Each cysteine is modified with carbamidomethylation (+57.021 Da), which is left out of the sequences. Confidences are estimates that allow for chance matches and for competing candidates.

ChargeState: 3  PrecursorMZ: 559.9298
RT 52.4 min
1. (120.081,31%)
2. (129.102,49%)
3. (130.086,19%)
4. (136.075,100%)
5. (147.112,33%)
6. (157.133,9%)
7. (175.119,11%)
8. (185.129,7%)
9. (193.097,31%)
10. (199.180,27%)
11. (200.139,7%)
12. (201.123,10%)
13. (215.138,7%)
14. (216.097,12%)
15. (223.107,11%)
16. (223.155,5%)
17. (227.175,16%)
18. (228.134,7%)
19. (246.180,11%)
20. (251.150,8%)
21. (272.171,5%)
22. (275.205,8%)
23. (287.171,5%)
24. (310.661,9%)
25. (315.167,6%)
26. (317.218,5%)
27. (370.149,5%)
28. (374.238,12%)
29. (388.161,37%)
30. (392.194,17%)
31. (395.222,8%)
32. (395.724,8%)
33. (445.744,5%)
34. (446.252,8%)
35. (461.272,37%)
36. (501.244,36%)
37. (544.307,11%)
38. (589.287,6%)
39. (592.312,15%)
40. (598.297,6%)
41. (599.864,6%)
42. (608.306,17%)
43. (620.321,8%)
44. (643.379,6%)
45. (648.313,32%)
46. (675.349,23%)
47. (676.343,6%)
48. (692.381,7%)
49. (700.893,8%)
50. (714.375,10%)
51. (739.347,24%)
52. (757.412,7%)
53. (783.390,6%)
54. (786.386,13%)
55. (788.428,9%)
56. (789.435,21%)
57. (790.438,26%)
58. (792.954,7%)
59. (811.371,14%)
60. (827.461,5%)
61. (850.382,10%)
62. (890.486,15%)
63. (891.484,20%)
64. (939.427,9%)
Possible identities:
#1 SYHIFYQMM[+15.9949]SGAVK | 55%
#2 SYHIFYQM[+15.9949]MSGAVK | 45%
Too few site-determining ions to place the modification firmly.
Fragment annotation (first sequence): 120.081 = imm. F; 129.102 = y1-H2O; 130.086 = y1-NH3; 136.075 = imm. Y; 147.112 = y1; 216.097 = int(SGA); 223.107 = a2; 223.155 = int(HI-CO); 228.134 = int(GAV); 246.180 = y2; 251.150 = int(HI); 315.167 = int(SGAV); 317.218 = y3; 370.149 = b3-H2O; 374.238 = y4; 388.161 = b3; 461.272 = y5; 501.244 = b4; 544.307 = y6-CH4SO; 608.306 = y6; 620.321 = a5; 648.313 = b5; 675.349 = y7-CH4SO; 739.347 = y7; 811.371 = b6; 850.382 = y8-NH3; 939.427 = b7

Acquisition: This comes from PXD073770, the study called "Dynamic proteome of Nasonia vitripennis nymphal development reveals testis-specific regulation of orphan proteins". The sample analysed here came from Nasonia vitripennis. Digestion enzyme: trypsin. Acquisition instrument: Q Exactive HF.